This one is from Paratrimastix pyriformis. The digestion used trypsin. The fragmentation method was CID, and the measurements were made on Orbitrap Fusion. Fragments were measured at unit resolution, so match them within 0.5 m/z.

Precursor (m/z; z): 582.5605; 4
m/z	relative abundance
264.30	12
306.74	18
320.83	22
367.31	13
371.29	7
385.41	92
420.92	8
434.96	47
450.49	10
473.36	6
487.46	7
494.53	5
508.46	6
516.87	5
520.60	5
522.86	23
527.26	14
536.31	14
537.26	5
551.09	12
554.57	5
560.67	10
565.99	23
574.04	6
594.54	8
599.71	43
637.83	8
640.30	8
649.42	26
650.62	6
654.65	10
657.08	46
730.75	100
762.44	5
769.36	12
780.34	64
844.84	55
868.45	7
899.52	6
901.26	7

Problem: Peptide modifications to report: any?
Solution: Yes - a TMT 6/10/11-plex tag on the N-terminus and carbamidomethylation on C2.

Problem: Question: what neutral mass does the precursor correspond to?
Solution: (m/z − 1.00728) × 4 = 2326.213 Da.

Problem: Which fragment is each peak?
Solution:
536.31 → y4
649.42 → y5
762.44 → y6
899.52 → y7
450.49 → y7^2
599.71 → y10^2
657.08 → y11^2
730.75 → y12^2
780.34 → y13^2
844.84 → y14^2
901.26 → y15^2
654.65 → y16^3
367.31 → b1
527.26 → b2
264.30 → b2^2
640.30 → b3
320.83 → b3^2
769.36 → b4
385.41 → b4^2
868.45 → b5
434.96 → b5^2
508.46 → b6^2
565.99 → b7^2
594.54 → b8^2
522.86 → b11^3
560.67 → b12^3
371.29 → y3-H2O
537.26 → y4 M+1
650.62 → y5 M+1

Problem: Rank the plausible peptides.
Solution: (+229.16)-HC(+57.02)LEVFDGLQHLLFVDR (prob. 0.99)

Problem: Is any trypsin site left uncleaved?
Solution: It has none.